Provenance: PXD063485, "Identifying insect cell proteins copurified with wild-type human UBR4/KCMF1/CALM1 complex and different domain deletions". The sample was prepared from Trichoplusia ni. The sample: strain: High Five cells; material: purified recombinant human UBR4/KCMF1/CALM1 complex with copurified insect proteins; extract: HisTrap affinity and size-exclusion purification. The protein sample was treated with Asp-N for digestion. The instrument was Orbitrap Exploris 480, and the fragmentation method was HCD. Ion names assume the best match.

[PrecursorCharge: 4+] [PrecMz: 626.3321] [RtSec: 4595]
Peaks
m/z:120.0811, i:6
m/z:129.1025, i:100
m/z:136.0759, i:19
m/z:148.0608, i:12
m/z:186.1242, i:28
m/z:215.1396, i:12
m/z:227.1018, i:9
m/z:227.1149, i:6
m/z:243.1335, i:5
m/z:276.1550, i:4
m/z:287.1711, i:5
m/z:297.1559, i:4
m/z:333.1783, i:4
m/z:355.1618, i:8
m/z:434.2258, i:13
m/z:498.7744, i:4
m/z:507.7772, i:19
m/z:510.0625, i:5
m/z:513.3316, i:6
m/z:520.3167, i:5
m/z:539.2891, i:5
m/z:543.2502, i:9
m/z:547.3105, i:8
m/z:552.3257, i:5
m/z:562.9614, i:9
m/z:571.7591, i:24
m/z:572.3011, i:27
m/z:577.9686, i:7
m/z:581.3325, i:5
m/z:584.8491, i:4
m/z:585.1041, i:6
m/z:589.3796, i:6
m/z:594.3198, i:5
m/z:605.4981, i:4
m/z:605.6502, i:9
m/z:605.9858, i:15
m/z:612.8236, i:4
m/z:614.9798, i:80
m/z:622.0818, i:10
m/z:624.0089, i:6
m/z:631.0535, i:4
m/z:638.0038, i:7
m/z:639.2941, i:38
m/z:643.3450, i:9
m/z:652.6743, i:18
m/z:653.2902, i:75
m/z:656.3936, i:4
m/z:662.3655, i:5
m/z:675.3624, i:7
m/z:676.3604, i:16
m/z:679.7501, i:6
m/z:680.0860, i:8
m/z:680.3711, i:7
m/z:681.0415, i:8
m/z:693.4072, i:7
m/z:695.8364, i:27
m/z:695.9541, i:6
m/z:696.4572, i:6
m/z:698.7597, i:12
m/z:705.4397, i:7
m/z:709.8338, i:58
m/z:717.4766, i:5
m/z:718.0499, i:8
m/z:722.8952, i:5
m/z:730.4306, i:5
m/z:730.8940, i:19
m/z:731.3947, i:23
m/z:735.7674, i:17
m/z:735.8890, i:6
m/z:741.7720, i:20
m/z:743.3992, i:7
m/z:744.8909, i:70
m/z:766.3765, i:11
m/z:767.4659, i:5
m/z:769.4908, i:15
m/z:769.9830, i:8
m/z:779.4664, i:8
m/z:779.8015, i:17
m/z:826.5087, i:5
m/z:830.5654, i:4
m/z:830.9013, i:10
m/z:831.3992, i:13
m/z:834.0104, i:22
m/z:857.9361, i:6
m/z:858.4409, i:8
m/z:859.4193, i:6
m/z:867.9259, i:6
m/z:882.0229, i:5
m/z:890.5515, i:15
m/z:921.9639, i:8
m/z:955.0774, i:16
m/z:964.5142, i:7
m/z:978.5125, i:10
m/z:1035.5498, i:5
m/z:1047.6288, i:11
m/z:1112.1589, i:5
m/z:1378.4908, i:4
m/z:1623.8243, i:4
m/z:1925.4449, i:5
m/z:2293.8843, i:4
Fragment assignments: 148.0608 y1 +E; 276.1550 y2 +K; 333.1783 y3 +G; 434.2258 y4 +T; 547.3105 y5 +I; 507.7772 y9++; 676.3604 b11++; 744.8909 b12++ +H; 857.9361 b14++ +PE; 572.3011 b14+++; 921.9639 b15++ +Q; 614.9798 b15+++; 978.5125 b16++ +L; 652.6743 b16+++; 498.7744 y9-H2O++; 594.3198 b10-NH3++; 735.8890 b12-H2O++; 622.0818 precursor-NH3++++; 287.1711 internal TGK; 355.1618 internal PEQ; 581.3325 internal PEQLI; 120.0811 imm. F; 136.0759 imm. Y; 858.4409 b14++ isotope
Sequence: EVRTGTYRQLFHPEQLITGKE
Confidence: 90%
Modifications: none
Molecular formula: C111H176N32O34
Precursor mass error: -1.3 ppm
Bond coverage: 9 of 20
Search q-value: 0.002
Neutral mass: 2501.299 Da
Order not shown by the fragments: E1-F11, P13-E14